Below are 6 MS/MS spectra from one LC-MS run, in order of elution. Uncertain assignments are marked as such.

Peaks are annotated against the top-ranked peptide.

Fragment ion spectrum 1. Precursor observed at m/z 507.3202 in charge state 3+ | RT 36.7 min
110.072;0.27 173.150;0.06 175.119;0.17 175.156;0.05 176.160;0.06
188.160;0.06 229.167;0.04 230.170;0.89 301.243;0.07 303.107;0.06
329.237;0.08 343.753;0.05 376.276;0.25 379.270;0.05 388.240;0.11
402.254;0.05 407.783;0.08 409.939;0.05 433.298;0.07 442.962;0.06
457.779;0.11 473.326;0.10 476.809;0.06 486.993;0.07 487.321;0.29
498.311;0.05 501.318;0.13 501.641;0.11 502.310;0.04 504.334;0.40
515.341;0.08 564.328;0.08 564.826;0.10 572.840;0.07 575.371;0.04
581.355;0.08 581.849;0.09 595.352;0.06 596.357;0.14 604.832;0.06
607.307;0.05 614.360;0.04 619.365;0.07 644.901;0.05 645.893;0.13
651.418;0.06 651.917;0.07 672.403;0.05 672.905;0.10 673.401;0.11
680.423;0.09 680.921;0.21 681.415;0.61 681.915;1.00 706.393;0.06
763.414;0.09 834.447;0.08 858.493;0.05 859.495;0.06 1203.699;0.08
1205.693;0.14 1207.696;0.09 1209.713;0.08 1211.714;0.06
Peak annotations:
y1 376.28
y3 504.33
y4 619.37
y5 706.39
y6 763.41
y7 834.45
y8++ 596.36
b1 329.24
b2++ 343.75
b3++ 379.27
b4++ 407.78
b8++ 572.84
b8-NH3++ 564.33
a1 301.24
precursor-H2O+++ 501.32
precursor-NH3+++ 501.64
whole tag 230.17
b8-NH3++ isotope 564.83
Suggested sequence: (+229.16)-VK(+229.16)AGSDGAK(+229.16) 0.99
Bond coverage: 7 of 8
Species: Mus musculus
Measured neutral mass: 1518.939 Da
Residues whose order the peaks leave open: G7-A8

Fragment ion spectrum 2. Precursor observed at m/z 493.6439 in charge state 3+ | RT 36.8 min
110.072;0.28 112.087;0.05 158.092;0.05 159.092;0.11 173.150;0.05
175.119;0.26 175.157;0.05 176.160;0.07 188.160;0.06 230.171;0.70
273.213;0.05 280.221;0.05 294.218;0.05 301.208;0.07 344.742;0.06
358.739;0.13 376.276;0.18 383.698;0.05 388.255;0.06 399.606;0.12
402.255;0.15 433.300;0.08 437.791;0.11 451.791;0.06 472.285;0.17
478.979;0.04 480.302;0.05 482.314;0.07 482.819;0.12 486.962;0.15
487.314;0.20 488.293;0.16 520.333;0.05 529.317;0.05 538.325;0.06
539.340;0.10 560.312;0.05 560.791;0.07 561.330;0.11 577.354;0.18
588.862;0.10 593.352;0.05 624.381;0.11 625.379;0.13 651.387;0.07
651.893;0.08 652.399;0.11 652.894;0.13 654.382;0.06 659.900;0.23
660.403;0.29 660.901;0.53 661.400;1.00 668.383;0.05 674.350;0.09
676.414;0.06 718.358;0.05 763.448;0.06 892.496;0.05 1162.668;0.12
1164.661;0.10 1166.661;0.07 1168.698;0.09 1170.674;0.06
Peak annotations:
y1 376.28
y2 433.30
y3 520.33
y4 577.35
y5 676.41
y6 763.45
y7 892.50
b1++ 294.22
b2++ 358.74
b3++ 402.26
b4++ 451.79
b5++ 480.30
whole tag 230.17
Suggested sequence: (+229.16)-K(+229.16)ESVGSGK(+229.16) 0.90
Bond coverage: 7 of 7
Measured neutral mass: 1477.910 Da
Residues whose order the peaks leave open: none

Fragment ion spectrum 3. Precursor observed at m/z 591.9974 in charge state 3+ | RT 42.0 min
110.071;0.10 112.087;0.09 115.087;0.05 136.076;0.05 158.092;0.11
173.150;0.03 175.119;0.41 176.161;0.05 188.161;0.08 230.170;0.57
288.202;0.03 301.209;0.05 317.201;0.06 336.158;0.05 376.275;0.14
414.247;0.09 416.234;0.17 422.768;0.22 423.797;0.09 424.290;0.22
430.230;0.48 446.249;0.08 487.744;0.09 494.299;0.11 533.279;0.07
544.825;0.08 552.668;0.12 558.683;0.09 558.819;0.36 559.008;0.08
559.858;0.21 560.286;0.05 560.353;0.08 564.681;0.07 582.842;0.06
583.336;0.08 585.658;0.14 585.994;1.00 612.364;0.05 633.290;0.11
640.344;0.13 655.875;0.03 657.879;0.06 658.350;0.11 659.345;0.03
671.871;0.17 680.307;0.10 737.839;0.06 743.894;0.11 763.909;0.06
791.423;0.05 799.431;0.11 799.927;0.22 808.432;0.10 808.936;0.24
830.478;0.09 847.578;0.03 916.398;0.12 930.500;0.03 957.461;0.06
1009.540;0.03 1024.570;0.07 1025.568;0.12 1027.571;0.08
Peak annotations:
y1 175.12
y2 288.20
y5 658.35
b1 317.20
b2 446.25
b3 533.28
b5++ 494.30
b6++ 558.82
b9++ 743.89
y1-NH3 158.09
y5-H2O 640.34
y9-H2O++ 655.88
b10-H2O++ 791.42
precursor-H2O+++ 585.99
Imm-R-NH3 112.09
whole tag 230.17
Suggested sequence: (+229.16)-SESPK(+229.16)EP(+15.99)EQLR 0.55
Measured neutral mass: 1772.970 Da

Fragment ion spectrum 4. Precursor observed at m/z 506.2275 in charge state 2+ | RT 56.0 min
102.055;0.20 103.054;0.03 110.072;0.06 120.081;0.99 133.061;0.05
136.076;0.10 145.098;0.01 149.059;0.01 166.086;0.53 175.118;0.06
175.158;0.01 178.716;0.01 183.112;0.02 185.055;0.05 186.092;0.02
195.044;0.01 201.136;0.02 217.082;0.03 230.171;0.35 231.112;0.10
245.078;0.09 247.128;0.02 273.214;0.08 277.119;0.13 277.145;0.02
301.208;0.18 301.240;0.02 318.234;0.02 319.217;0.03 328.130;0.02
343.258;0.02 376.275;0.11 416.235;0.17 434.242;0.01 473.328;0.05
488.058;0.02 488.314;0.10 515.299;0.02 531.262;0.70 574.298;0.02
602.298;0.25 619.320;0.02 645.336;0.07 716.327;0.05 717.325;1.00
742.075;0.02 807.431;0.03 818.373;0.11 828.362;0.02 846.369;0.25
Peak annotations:
y1 166.09
b1 301.21
b2 416.24
b3 531.26
b4 602.30
b5 717.33
b6 846.37
y2-H2O 277.12
b6-H2O 828.36
a1 273.21
a6 818.37
int DE-CO 217.08
int DE 245.08
Imm-E 102.06
Imm-F 120.08
whole tag 230.17
Suggested sequence: (+229.16)-ADDADEF 0.98
Bond coverage: 6 of 6
Species: Mus musculus
Measured neutral mass: 1010.440 Da
Residues whose order the peaks leave open: none

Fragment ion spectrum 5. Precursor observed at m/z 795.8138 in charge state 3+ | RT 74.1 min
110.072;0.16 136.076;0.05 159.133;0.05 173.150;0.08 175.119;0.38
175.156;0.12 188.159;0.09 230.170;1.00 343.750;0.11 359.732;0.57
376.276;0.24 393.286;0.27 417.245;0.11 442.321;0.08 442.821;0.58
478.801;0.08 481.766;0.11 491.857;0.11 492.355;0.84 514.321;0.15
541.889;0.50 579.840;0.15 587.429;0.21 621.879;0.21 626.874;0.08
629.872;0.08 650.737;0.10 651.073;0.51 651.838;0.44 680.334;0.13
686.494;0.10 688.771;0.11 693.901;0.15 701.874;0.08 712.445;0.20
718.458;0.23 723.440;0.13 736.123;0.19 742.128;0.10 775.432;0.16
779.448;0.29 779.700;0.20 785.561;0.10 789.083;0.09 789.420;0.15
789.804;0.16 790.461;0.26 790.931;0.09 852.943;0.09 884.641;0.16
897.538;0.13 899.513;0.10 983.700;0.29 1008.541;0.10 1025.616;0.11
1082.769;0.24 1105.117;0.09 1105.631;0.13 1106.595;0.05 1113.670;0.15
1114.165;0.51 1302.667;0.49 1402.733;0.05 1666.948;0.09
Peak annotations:
y1 175.12
y3 718.46
y3++ 359.73
y4++ 417.25
y5++ 481.77
y8 1302.67
y8++ 651.84
y13++ 899.51
b1 587.43
b2 686.49
b2++ 343.75
b3 785.56
b3++ 393.29
b4 884.64
b4++ 442.82
b5 983.70
b5++ 492.36
b6 1082.77
b6++ 541.89
precursor-NH3+++ 789.80
whole tag 230.17
Suggested sequence: (+229.16)-K(+229.16)VVVVVPNEEDWK(+229.16)R selected as M+1 0.99
Bond coverage: 10 of 13
Species: Mus musculus
Measured neutral mass: 2384.420 Da (M+1 peak)
Residues whose order the peaks leave open: P7-E9, W12-K13

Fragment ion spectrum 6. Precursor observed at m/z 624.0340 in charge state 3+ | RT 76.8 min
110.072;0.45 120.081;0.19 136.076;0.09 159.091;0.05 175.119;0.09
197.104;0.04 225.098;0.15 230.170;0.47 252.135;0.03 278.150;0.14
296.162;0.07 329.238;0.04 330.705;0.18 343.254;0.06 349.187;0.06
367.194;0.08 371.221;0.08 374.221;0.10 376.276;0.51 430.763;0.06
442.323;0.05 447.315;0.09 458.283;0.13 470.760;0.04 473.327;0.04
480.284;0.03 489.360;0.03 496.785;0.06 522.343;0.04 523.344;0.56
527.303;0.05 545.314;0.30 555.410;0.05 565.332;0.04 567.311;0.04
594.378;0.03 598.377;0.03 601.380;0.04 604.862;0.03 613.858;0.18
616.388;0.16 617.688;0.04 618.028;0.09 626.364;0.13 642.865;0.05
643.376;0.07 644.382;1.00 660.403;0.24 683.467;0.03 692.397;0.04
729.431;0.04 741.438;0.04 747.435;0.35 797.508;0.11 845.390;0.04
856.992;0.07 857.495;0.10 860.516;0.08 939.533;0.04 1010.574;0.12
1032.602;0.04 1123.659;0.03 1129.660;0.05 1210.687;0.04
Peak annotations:
y1 376.28
y2 523.34
y3 660.40
y3++ 330.71
y4 747.44
y4++ 374.22
y5 860.52
y5++ 430.76
y7 1032.60
y8 1129.66
y8++ 565.33
y9++ 613.86
b1 343.25
b2 458.28
b3 545.31
b4 644.38
b5 741.44
b7 939.53
b8 1010.57
b9 1123.66
b10 1210.69
y3-NH3 643.38
y4-H2O 729.43
b3-H2O 527.30
a4 616.39
precursor-H2O+++ 618.03
int SH-CO 197.10
int SH 225.10
int PPT-H2O 278.15
int PPT 296.16
int PPTAI 480.28
int PPTAIS 567.31
Imm-H 110.07
Imm-F 120.08
whole tag 230.17
Suggested sequence: (+229.16)-LDSVPPTAISHFK(+229.16) 0.99
Bond coverage: 12 of 12
Species: Mus musculus
Measured neutral mass: 1869.080 Da
Residues whose order the peaks leave open: none

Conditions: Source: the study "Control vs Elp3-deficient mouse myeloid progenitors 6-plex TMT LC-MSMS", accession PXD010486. The sample material stems from Mus musculus. Proteolytic enzyme: trypsin. Acquisition instrument: Q Exactive.